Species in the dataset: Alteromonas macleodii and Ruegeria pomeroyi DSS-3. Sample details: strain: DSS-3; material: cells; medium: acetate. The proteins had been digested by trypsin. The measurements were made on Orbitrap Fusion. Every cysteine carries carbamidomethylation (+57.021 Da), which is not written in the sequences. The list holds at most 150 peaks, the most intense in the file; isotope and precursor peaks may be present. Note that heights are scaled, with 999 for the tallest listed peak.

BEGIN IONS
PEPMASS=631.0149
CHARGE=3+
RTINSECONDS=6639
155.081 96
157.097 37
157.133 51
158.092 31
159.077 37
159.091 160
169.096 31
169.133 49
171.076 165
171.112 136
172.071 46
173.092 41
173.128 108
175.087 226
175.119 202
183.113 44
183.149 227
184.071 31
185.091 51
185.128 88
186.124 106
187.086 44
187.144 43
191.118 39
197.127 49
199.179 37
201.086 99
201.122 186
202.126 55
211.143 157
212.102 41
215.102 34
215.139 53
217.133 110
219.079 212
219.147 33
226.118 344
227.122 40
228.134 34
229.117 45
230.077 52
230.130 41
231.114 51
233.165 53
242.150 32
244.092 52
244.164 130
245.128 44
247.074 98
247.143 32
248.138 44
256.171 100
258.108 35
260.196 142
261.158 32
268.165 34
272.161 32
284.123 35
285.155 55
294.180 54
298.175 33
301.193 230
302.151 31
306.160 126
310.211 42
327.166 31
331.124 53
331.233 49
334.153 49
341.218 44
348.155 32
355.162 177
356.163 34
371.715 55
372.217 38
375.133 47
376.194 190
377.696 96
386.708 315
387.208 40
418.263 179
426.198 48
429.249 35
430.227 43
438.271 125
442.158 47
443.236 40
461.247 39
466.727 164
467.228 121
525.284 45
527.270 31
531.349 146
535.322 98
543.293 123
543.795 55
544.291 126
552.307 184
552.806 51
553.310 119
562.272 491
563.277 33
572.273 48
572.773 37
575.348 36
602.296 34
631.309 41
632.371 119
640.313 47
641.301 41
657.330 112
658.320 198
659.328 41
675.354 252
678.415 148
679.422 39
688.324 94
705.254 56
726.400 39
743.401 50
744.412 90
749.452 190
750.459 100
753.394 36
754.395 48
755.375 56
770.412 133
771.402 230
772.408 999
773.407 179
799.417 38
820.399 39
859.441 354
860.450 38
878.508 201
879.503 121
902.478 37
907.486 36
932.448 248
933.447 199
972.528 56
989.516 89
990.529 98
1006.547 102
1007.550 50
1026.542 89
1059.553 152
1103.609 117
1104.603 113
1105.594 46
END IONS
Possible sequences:
1. QFGKVDIPQEAFISALK | 0.99
Modifications: none
Monoisotopic mass: 1890.0251 Da
Matched intensity: 26%
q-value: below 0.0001
Source protein: Elongation factor 4 (lepA, Q5LUS0)
Residues the ladder does not order: Q1-K4, V5-D6, L16-K17
Assignments:
- y2, 260.196
- y3, 331.233
- y4, 418.263
- y5, 531.349
- y6, 678.415
- y7, 749.452
- y8, 878.508
- y9, 1006.547
- y10, 1103.609
- y10(2+), 552.307
- b4, 461.247
- b6, 675.354
- y4-NH3(2+), 201.122
- y9-NH3, 989.516
- b4-H2O, 443.236
- b5-NH3, 543.293
- b6-H2O, 657.330
- b6-NH3, 658.320
- b7-H2O, 770.412
- b7-NH3, 771.402
- a2, 248.138
- internal ISA, 272.161
- internal EAF, 348.155
- internal PQE, 355.162
- internal PQEA, 426.198
- internal PQE+i, 356.163
- y10(2+)+i, 552.806
- b6-NH3+i, 659.328
- y6+i, 679.422
- y7+i, 750.459
- y9-NH3+i, 990.529
- y9+i, 1007.550
- y10+i, 1104.603